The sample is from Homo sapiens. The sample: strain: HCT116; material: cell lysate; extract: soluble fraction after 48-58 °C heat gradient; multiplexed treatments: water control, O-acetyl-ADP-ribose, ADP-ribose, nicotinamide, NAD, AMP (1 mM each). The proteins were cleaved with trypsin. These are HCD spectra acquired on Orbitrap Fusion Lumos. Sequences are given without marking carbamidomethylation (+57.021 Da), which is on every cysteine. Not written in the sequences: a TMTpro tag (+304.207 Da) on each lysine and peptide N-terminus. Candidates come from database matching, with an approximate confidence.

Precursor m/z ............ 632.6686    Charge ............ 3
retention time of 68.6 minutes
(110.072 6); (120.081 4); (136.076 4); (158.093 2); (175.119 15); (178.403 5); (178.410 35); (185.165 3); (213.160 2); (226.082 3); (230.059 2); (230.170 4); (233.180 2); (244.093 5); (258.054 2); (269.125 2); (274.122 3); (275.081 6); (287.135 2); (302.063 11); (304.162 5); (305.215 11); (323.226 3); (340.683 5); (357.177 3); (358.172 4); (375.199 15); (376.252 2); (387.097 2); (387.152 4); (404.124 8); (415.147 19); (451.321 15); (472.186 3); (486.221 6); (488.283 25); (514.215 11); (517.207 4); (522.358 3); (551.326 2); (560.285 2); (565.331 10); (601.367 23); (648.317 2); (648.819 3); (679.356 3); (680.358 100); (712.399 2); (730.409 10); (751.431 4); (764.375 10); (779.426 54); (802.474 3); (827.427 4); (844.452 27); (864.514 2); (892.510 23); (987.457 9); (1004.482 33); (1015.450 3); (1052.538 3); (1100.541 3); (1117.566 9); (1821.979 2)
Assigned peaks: y(1)+ +R (175.119) | y(2)+ +E (304.162) | y(3)+ +A (375.199) | y(4)+ +I (488.283) | y(5)+ +I (601.367) | y(6)+ +E (730.409) | y(7)+ +N (844.452) | y(8)+ +C (1004.482) | y(9)+ +L (1117.566) | b(2)+ +PY (565.331) | b(3)+ +D (680.358) | b(4)+ +V (779.426) | b(5)+ +L (892.510) | b(6)+ +C (1052.538) | y(1)-NH3+ (158.093) | y(2)-NH3+ (287.135) | y(3)-NH3+ (358.172) | y(6)-H2O+ (712.399) | y(7)-NH3+ (827.427) | y(8)-NH3+ (987.457) | y(9)-NH3+ (1100.541) | a(4)+ (751.431) | a(5)+ (864.514) | int VL-CO (185.165) | int VL (213.160) | int NE-H2O (226.082) | int NE (244.093) | int LC (274.122) | int CN (275.081) | int NEI (357.177) | int CNE (404.124) | int LCNE (517.207) | Imm-Y (136.076) | cleaved tag (305.215)
Matches:
  PYDVLCNEIIAER [very high, 99%]
Molecular formula: C77[13C]7H135N19[15N]2O26S; Calculated mass: 1894.9783 Da; Precursor mass error: +3.0 ppm; Bonds covered: 11 of 12; Taxon: Homo sapiens